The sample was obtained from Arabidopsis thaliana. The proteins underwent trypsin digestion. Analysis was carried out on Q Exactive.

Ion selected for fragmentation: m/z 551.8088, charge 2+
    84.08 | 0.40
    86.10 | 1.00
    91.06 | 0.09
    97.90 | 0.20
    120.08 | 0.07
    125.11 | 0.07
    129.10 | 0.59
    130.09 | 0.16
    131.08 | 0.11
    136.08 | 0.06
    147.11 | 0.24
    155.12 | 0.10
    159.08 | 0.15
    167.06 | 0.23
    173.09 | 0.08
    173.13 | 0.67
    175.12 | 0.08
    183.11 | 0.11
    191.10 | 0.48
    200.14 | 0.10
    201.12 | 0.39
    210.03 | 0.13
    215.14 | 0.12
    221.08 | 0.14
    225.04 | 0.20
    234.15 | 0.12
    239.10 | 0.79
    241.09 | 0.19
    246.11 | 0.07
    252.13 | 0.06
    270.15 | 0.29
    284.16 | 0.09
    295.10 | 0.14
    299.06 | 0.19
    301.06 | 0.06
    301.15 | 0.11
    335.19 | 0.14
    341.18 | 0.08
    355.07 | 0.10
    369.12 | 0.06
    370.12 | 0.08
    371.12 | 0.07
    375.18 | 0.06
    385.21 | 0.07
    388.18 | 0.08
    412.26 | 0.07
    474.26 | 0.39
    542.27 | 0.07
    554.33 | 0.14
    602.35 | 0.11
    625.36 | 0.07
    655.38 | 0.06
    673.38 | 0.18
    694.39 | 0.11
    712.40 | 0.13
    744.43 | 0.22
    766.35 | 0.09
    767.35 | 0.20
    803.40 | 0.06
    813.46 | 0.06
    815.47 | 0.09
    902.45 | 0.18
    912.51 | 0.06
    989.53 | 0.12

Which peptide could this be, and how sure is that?
LSSAAAKPSVTA
Estimated probability: 0.99

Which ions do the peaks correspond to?
84.08 = K-NH3 immonium; 86.10 = L/I immonium; 173.09 = y2-H2O; 173.13 = a2; 183.11 = b2-H2O; 191.10 = y2; 201.12 = b2; 246.11 = SSA internal; 270.15 = b3-H2O; 284.16 = PSV internal; 301.15 = SAAA internal; 341.18 = b4-H2O; 385.21 = PSVT internal; 412.26 = KPSV internal; 474.26 = y5; 602.35 = y6; 655.38 = y7-H2O; 673.38 = y7; 744.43 = y8; 813.46 = b9; 815.47 = y9; 912.51 = b10; 989.53 = y11

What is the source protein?
Small ribosomal subunit protein eS6z (RPS6A, O48549), residues 239 to 250; number of other genes with the same peptide: 1.

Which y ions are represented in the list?
y2, y5, y6, y7, y8, y9 and y11.

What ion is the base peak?
The ion at m/z 86.10 is L/I immonium, corresponding to the immonium ion of leucine or isoleucine.

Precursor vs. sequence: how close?
Expected m/z 551.8088; deviation +0.1 ppm.